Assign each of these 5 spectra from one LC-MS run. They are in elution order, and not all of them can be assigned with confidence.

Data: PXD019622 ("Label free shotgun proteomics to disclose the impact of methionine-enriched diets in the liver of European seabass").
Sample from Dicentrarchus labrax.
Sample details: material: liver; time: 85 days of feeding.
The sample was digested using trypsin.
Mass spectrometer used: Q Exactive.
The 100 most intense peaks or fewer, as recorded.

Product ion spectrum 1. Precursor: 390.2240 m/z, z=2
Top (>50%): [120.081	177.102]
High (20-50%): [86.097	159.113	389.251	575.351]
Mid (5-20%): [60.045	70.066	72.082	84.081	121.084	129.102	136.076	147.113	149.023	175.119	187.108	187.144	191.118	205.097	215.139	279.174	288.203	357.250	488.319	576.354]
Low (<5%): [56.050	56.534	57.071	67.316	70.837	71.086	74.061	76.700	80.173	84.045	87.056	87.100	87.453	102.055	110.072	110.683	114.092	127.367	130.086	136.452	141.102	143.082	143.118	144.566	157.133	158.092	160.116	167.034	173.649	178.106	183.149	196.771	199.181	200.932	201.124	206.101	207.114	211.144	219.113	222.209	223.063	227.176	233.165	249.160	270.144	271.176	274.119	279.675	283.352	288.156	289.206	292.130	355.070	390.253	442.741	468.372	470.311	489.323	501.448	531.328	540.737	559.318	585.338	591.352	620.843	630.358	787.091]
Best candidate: unassigned
Precursor neutral mass: 778.433 Da

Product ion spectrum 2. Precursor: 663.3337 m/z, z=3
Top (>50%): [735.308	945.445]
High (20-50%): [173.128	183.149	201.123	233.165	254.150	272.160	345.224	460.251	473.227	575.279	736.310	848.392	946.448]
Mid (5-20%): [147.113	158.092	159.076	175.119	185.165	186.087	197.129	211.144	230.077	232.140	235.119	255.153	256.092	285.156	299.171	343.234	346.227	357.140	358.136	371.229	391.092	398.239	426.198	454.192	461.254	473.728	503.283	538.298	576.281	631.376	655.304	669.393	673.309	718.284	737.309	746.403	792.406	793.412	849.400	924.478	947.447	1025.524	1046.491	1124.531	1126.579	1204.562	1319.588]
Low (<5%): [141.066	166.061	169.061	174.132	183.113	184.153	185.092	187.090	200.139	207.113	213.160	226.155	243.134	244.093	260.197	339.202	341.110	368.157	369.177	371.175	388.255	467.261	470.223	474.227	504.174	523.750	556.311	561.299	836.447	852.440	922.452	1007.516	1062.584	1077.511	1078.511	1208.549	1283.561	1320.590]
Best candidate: no peptide assigned
Precursor neutral mass: 1986.979 Da

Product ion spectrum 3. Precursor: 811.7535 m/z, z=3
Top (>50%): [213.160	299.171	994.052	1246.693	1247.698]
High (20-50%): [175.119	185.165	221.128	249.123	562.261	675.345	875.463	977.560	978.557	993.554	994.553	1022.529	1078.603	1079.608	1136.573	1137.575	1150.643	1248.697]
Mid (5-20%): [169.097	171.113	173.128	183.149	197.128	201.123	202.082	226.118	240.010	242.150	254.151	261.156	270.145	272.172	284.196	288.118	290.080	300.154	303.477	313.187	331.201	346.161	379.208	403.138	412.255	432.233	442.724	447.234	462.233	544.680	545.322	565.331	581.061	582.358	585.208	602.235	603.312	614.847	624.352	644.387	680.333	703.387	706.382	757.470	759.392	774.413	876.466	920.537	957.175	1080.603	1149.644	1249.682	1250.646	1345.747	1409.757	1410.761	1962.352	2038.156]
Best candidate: VAQLGLAAGC[+57.0215]NQLNFTVLDWNK at M+1
Confidence: probable
Could also be: n/a
Molecular formula: C108H170N30O32S; Precursor neutral mass: 2432.239 Da (M+1 peak)
Fragment annotation:
| m/z | ion |
|---|---|
| 171.11 | b2 |
| 242.15 | internal GLA |
| 261.16 | y2 |
| 284.20 | internal LGL |
| 299.17 | b3 |
| 313.19 | internal AQL |
| 403.14 | internal C[+57.0215]NQ |
| 412.26 | b4 |
| 447.23 | y3 |
| 462.23 | internal NFTV |
| 562.26 | y4 |
| 565.33 | b6-17 |
| 582.36 | b6 |
| 675.35 | y5 |
| 774.41 | y6 |
| 875.46 | y7 |
| 876.47 | y7 13C |
| 1022.53 | y8 |
| 1136.57 | y9 |
| 1137.58 | y9 13C |
Probably co-isolated: VLYPATGYLVLAWR, 2+, precursor 811.46. Ions: y1 175.12, b2 213.16, y3 432.23, y4 545.32, y5 644.39, y6 757.47, y7 920.54, y8 977.56, y9 1078.60, y10 1149.64, y11 1246.69, y12 1409.76

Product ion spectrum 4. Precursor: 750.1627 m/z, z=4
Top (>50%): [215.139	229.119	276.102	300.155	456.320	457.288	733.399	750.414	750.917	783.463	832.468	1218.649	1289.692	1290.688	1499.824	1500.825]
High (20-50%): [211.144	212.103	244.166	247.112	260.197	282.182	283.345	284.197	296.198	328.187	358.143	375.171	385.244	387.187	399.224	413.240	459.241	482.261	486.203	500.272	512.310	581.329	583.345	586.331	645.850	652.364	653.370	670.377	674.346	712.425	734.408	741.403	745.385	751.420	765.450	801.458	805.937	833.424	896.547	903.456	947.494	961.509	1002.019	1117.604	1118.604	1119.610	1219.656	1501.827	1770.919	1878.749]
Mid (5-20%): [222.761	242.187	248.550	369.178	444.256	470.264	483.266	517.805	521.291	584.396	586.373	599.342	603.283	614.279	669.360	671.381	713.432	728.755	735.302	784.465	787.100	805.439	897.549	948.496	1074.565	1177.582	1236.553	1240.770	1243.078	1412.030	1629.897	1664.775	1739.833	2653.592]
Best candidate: no reliable match
Precursor neutral mass: 2996.622 Da

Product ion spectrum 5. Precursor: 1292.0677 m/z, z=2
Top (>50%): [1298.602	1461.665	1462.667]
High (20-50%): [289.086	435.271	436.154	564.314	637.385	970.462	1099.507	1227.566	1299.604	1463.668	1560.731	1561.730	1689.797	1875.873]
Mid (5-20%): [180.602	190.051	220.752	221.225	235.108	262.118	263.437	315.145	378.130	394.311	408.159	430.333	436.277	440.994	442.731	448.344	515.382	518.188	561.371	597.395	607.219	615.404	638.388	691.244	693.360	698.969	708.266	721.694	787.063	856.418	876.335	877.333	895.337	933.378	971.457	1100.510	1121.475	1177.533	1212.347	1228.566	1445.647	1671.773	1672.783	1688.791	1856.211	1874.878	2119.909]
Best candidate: unassigned
Precursor neutral mass: 2582.121 Da